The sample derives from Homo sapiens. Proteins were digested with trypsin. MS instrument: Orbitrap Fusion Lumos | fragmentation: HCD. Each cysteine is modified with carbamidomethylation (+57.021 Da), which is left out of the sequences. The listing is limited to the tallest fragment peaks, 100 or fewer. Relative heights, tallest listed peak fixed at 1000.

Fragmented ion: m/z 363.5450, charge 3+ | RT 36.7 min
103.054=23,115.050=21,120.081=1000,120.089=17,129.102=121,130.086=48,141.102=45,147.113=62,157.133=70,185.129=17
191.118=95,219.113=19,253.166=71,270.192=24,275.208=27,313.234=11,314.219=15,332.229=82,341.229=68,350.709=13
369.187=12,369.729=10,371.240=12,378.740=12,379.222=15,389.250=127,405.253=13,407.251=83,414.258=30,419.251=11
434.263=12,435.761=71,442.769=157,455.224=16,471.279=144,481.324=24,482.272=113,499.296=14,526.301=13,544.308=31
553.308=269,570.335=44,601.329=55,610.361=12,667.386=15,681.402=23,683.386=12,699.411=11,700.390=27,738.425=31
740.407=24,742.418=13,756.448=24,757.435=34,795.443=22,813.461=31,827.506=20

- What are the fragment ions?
  147.113 [y1] | 389.250 [y2] | 601.329 [y4] | 757.435 [y5] | 379.222 [y5^2+] | 435.761 [y6^2+] | 471.279 [y7^2+] | 219.113 [b2] | 129.102 [y1-18] | 130.086 [y1-17] | 371.240 [y2-18] | 740.407 [y5-17] | 191.118 [a2] | 157.133 [int(AI-28)] | 185.129 [int(AI)] | 270.192 [int(IR)] | 341.229 [int(AIR)] | 369.187 [int(RPD)] | 455.224 [int(PDK(+114.04))] | 482.272 [int(IRPD)] | 120.081 [immonium F]

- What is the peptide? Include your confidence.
  #1 FAIRPDK(+114.04)K (prob. 0.99)

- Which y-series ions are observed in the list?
  y1, y2, y4, y5, y6 and y7.

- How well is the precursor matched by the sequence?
  The expected m/z is 363.5452, making the error -0.6 ppm.